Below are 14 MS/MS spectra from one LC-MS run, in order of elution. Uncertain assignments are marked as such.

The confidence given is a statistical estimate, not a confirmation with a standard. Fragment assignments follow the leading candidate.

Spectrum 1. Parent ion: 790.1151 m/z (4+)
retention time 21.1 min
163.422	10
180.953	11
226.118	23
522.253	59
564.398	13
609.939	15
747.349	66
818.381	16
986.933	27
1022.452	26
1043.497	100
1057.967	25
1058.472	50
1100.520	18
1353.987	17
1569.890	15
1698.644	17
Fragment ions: no assignments
Top candidate: unassigned

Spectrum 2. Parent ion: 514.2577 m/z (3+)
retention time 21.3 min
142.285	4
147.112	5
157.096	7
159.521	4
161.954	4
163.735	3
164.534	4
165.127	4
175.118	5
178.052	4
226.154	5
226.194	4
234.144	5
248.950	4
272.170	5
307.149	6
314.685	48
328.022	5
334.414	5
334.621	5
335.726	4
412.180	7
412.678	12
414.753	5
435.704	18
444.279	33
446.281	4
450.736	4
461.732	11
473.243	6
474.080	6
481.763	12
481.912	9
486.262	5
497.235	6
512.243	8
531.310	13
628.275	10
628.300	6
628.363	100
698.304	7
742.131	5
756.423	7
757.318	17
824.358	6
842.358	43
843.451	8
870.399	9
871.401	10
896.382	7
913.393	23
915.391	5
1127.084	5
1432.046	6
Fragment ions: 147.112 [y1 +K], 234.144 [y2 +S], 444.279 [y4 +PL], 531.310 [y5 +S], 628.363 [y6 +P], 314.685 [y6^2+], 756.423 [y8 +GA], 843.451 [y9 +S], 450.736 [y10^2+ +G], 226.154 [b2 +KP], 512.243 [b5 +GNN(deam)], 698.304 [b7 +EG], 842.358 [b9 +SG], 913.393 [b10 +A], 412.678 [b9-H2O^2+]
Top candidate: KPGNN(deam)EGSGAPSPLSK
Confidence: 55%
Not ruled out: KPGN(deam)NEGSGAPSPLSK [45%]
The site of the modification is ambiguous.

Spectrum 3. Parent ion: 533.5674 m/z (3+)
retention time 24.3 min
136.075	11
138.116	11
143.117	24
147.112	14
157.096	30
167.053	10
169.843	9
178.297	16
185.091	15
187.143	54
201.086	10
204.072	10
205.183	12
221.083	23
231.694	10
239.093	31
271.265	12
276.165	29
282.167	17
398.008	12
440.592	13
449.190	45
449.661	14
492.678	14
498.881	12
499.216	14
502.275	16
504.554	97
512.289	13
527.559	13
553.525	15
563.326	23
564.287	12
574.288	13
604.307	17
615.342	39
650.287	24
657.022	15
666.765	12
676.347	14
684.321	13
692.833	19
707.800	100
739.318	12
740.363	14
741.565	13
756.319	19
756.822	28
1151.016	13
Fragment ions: 276.165 [y2 +TR], 615.342 [y5 +PLE], 650.287 [y10^2+], 707.800 [y11^2+ +D], 756.319 [y12^2+ +P], 504.554 [y12^3+], 185.091 [b2 +SP], 492.678 [b8^2+], 157.096 [a2], 527.559 [precursor-H2O^3+], 756.822 [y12^2+ isotope]
Top candidate: SPDC(cam)TH(cam)DNPLETR
Confidence: 30%
Not ruled out: SPDC(cam)THD(cam)NPLETR [10%]
The site of the modification is ambiguous.

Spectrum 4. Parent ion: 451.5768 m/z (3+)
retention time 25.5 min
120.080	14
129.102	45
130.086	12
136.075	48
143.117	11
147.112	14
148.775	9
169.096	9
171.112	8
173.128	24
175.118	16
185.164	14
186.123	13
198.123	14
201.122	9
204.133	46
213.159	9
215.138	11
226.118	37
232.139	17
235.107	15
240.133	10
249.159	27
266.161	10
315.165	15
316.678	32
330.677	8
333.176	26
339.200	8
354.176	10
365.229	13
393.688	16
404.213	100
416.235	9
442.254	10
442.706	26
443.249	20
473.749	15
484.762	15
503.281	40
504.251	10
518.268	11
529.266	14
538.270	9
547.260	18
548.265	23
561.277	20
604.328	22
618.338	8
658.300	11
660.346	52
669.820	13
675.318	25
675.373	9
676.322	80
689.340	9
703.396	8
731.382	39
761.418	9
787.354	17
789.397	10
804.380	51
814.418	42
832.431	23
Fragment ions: 147.112 [y1 +K], 333.176 [y2 +E(cam)], 404.213 [y3 +A], 503.281 [y4 +V], 604.328 [y5 +T], 675.373 [y6 +A], 416.235 [y8^2+ +GV], 484.762 [y9^2+ +H], 129.102 [y1-H2O], 130.086 [y1-NH3], 315.165 [y2-H2O], 814.418 [y8-NH3], 504.251 [b5-H2O], 561.277 [b6-H2O], 660.346 [b7-H2O], 330.677 [b7-H2O^2+], 731.382 [b8-H2O], 832.431 [b9-H2O]
Top candidate: EGVVHGVATVAE(cam)K
Confidence: 75%

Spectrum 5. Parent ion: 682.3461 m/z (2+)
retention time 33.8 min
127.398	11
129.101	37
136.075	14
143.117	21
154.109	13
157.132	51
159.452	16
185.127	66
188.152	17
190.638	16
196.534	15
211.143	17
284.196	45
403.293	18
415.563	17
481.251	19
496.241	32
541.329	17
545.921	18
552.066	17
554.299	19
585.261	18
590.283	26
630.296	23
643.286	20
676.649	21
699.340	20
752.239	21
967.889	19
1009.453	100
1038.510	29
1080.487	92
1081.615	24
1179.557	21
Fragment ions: 496.241 [y3 +E(cam)YK], 1009.453 [y8], 1080.487 [y9 +A], 1179.557 [y10 +V], 590.283 [y10^2+], 185.127 [b2 +AI], 284.196 [b3 +V], 129.101 [y1-H2O], 157.132 [a2], 136.075 [immonium Y]
Top candidate: AIVAGDQNVE(cam)YK
Confidence: 35%

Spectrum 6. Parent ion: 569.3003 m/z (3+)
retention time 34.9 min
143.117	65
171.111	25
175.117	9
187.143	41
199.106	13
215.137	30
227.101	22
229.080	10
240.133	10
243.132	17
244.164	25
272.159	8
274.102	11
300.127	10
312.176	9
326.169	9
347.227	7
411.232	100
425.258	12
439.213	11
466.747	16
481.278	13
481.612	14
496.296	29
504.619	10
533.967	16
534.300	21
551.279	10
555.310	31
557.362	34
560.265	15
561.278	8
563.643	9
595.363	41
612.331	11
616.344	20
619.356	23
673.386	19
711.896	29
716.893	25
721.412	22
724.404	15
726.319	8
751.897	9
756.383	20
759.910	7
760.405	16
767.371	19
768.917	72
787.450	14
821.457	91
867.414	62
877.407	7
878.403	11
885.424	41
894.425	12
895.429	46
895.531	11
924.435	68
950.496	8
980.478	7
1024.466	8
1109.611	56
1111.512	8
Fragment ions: 175.117 [y1 +R], 312.176 [y2 +H], 425.258 [y3 +I], 496.296 [y4 +A], 595.363 [y5 +V], 724.404 [y6 +E], 821.457 [y7 +P], 411.232 [y7^2+], 950.496 [y8 +E], 716.893 [y13^2+], 274.102 [b2 +(cam)-DT], 560.265 [b5 +GKT], 756.383 [b7 +PV], 885.424 [b8 +E], 1111.512 [b10 +PE], 466.747 [y8-H2O^2+], 867.414 [b8-H2O], 326.169 [int PVE]
Top candidate: (cam)-DTGKTPVEPEVAIHR
Confidence: 40%
Not ruled out: D(cam)TGKTPVEPEVAIHR [20%]; DTGK(cam)TPVEPEVAIHR [5%]
The site of the modification is ambiguous.

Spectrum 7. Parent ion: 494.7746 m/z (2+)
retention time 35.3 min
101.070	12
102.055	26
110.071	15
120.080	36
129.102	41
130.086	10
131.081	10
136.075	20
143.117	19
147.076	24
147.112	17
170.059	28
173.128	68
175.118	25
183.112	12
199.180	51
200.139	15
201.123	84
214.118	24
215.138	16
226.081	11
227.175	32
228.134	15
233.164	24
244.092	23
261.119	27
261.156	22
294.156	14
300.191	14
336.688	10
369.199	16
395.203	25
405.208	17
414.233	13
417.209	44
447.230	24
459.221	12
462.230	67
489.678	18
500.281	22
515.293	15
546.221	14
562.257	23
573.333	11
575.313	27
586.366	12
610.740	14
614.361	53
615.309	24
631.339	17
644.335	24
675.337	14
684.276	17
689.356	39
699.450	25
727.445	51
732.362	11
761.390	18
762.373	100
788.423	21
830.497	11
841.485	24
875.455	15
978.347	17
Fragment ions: 175.118 [y1 +R], 462.230 [y4 +SAE], 575.313 [y5 +L], 414.233 [b3 +(cam)-DKL], 102.055 [immonium E]
Top candidate: (cam)-DKLLSAER
Confidence: 30%
Not ruled out: DK(cam)LLSAER [5%]
The site of the modification is ambiguous.

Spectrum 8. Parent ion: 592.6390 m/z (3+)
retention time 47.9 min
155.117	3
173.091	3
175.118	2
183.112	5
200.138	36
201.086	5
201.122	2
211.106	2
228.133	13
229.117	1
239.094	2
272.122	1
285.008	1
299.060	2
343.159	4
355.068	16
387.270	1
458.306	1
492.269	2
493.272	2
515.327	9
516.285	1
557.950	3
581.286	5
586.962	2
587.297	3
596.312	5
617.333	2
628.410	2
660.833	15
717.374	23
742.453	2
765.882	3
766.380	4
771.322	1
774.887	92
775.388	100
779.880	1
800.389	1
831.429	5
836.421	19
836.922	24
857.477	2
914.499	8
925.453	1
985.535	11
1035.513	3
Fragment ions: no assignments
Top candidate: none found

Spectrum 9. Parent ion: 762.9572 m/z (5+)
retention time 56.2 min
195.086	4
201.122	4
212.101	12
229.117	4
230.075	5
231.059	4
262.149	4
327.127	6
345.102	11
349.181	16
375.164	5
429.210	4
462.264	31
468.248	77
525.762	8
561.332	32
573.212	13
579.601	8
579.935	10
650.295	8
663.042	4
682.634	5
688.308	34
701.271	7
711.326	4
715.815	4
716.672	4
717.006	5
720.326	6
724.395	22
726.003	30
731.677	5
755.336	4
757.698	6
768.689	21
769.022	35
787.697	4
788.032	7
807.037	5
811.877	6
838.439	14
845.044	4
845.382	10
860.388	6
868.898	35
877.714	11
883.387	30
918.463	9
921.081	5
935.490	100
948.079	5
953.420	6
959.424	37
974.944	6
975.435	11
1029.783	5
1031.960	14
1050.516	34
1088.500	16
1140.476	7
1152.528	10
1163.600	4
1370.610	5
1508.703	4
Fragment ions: 262.149 [y2 +SR], 349.181 [y3 +S], 462.264 [y4 +L], 561.332 [y5 +V], 724.395 [y6 +Y], 838.439 [y7 +N], 935.490 [y8 +P], 468.248 [y8^2+], 1050.516 [y9 +D], 525.762 [y9^2+], 1163.600 [y10 +L], 195.086 [b2 +HG], 755.336 [b13^2+], 811.877 [b14^2+ +L], 868.898 [b15^2+ +N], 579.601 [b15^3+], 974.944 [b17^2+ +PD], 650.295 [b17^3+], 1031.960 [b18^2+ +N], 688.308 [b18^3+], 1088.500 [b19^2+ +L], 726.003 [b19^3+], 1152.528 [b20^2+ +Q], 768.689 [b20^3+], 787.697 [b21^3+ +G], 845.044 [b23^3+ +GD], 883.387 [b24^3+ +D], 921.081 [b25^3+ +L], 959.424 [b26^3+ +D], 1029.783 [b28^3+ +PN], 918.463 [y8-NH3], 860.388 [b15-NH3^2+], 201.122 [int LS], 212.101 [int NP], 229.117 [int DL], 230.075 [int DN], 231.059 [int DD], 327.127 [int NPD], 345.102 [int GGDD], 375.164 [int PNY], 579.935 [b15^3+ isotope], 769.022 [b20^3+ isotope], 788.032 [b21^3+ isotope], 845.382 [b23^3+ isotope]
Top candidate: HGGYKPSDEH(cam)KTDLNPDNLQGGDDLDPNYVLSSR
Confidence: 20%
Not ruled out: (cam)-HGGYKPSDEHKTDLNPDNLQGGDDLDPNYVLSSR [15%]; H(cam)GGYKPSDEHKTDLNPDNLQGGDDLDPNYVLSSR [10%]; HGGYKPSDEHK(cam)TDLNPDNLQGGDDLDPNYVLSSR [5%]
The site of the modification is ambiguous.

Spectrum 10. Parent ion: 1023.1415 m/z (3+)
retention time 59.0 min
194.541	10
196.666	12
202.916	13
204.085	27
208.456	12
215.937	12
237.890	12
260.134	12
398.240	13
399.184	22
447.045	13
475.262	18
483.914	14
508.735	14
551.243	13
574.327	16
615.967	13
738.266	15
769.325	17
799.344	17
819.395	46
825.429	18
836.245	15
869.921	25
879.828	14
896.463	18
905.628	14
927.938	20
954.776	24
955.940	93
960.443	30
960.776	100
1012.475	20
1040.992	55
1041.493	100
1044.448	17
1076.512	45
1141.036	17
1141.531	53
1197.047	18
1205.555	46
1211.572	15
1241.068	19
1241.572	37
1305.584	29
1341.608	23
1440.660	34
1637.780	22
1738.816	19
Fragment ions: 475.262 [y4], 574.327 [y5 +V], 825.429 [y7 +GH(cam)], 896.463 [y8 +A], 1211.572 [y11 +DEA], 1637.780 [y15], 819.395 [y15^2+], 1738.816 [y16 +T], 869.921 [y16^2+], 955.940 [y18^2+ +GD], 1012.475 [y19^2+ +I], 1040.992 [y20^2+ +G], 1076.512 [y21^2+ +A], 1141.036 [y22^2+ +E], 1205.555 [y23^2+ +E], 1241.068 [y24^2+ +A], 1305.584 [y25^2+ +E], 960.443 [y28^3+ +PTA], 1044.448 [b11], 1197.047 [y23-NH3^2+], 769.325 [b8-H2O], 399.184 [int PTAE], 960.776 [y28^3+ isotope], 1041.493 [y20^2+ isotope], 1241.572 [y24^2+ isotope]
Top candidate: STPTAEAEEAGIGDTPSLEDEAAGH(cam)VTQAR
Confidence: 75%

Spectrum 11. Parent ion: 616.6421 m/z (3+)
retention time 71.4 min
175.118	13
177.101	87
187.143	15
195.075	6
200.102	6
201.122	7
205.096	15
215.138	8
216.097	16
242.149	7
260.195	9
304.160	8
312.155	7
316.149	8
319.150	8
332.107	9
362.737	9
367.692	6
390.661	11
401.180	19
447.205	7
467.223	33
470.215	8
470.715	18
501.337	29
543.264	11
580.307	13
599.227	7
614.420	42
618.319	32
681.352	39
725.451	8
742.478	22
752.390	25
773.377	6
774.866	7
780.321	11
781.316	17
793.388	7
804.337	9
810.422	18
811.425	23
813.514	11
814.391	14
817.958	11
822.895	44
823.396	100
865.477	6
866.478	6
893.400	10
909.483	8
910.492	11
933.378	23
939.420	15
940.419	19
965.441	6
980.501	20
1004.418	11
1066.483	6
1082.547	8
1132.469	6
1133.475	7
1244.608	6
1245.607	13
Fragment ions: no assignments
Top candidate: unidentified

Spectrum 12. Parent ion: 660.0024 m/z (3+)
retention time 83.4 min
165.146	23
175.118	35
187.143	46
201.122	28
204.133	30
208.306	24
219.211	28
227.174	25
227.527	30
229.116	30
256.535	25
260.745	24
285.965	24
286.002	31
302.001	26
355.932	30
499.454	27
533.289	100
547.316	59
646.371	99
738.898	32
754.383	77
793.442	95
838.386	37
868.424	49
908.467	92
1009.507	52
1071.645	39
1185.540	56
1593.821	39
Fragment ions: 204.133 [y1 +K(cam)], 533.289 [y4 +DTI], 646.371 [y5 +L], 793.442 [y6 +F], 908.467 [y7 +D], 1009.507 [y8 +T], 754.383 [b6], 868.424 [b7 +N], 1185.540 [b10 +TTD], 201.122 [y3-NH3^2+], 229.116 [int LD]
Top candidate: LNEHFLNTTDFLDTIK(cam)
Confidence: 30%
Not ruled out: LNEHFLNTTDFLD(cam)TIK [10%]
The site of the modification is ambiguous.

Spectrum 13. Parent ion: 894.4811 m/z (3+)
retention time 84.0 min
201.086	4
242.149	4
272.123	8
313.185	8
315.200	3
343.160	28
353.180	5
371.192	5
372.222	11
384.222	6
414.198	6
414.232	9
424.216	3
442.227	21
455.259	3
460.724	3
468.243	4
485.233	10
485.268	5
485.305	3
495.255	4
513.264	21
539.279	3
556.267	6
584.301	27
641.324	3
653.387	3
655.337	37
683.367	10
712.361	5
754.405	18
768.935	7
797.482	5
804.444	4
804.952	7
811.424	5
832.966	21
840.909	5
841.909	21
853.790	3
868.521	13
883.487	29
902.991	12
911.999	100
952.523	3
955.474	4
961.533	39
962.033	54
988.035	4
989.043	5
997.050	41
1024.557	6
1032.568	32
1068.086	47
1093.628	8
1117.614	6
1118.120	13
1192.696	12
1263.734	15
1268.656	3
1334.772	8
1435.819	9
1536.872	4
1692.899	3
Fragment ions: no assignments
Top candidate: unidentified

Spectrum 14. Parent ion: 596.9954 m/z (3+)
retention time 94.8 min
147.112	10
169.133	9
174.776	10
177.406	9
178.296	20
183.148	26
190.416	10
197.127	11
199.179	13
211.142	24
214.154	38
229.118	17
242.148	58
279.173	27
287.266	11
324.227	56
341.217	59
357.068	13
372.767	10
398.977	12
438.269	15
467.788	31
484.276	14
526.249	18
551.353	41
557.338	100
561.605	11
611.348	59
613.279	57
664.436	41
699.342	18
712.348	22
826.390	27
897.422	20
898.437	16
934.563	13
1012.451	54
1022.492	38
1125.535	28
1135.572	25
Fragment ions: 147.112 [y1 +K], 526.249 [y4 +TYD], 613.279 [y5 +S], 712.348 [y6 +V], 826.390 [y7 +N], 897.422 [y8 +A], 1012.451 [y9 +D], 1125.535 [y10 +L], 242.148 [b2 +(cam)-AI], 341.217 [b3 +V], 438.269 [b4 +P], 551.353 [b5 +I], 664.436 [b6 +L], 214.154 [a2], 169.133 [int VP-CO], 183.148 [int PI-CO], 197.127 [int VP], 211.142 [int PI], 229.118 [int LD], 324.227 [int PIL]
Top candidate: (cam)-AIVPILLDANVSTYDK
Confidence: 75%

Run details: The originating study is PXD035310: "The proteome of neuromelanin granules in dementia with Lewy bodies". Sample origin: Homo sapiens. The peptides come from proteins digested with trypsin. MS2 spectra: HCD, acquired on Orbitrap Fusion Lumos.